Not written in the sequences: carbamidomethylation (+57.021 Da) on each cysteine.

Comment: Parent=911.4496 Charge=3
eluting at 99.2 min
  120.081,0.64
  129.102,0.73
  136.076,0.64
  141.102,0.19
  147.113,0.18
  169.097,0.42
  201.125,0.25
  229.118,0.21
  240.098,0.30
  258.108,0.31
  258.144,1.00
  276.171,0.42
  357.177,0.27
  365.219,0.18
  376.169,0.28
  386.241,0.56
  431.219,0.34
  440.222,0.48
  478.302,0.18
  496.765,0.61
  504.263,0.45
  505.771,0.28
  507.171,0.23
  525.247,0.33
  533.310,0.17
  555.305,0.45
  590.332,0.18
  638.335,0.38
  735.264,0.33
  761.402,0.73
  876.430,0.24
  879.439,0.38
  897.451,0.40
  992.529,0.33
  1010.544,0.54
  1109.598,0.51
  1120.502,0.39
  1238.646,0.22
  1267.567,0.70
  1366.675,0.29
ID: CPPAVIGTTLVEQVFN(deam)EDPMFKPAA (confidence 95%)
Mods: deamidation on N16; Formula: C123H190N28O38S2; Monoisotopic mass: 2731.3237 Da; Intensity explained: 73%; Bonds covered: 13 of 24; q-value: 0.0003; From protein: Cystatin fetuin-B-type domain-containing protein (A0A8P4G3X5); Location: 484-508; Observed mass: 2731.327 Da; Order not fixed by the main ion series: C1-V5, G7-T9, Q13-V14, N16-E17, P19-M20, P23-A25
Ion assignments: Imm-F (120.081) | internal-PA-CO (141.102) | internal-PA (169.097) | internal-VE-CO (201.125) | internal-VE (229.118) | internal-EQ-H2O (240.098) | internal-EQ (258.108) | y3 (258.144) | internal-FK (276.171) | internal-VEQ (357.177) | internal-PPAV (365.219) | internal-PMF (376.169) | y4 (386.241) | internal-PPAVI (478.302) | internal-PMFK (504.263) | internal-FN(deam)ED (507.171) | b5 (525.247) | y5 (533.310) | b6 (638.335) | y7 (761.402) | y8 (876.430) | b9-H2O (879.439) | b9 (897.451) | b10-H2O (992.529) | b10 (1010.544) | b11 (1109.598) | y10 (1120.502) | b12 (1238.646) | y11 (1267.567) | parent²⁺ (1366.675)

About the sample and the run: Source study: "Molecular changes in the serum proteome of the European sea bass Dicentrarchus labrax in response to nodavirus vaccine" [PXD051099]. Organism: Dicentrarchus labrax. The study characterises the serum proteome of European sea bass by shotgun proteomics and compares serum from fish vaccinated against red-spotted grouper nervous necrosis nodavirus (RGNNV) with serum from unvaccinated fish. The digest was prepared with trypsin. What were the spectra measured on? Orbitrap Exploris 480.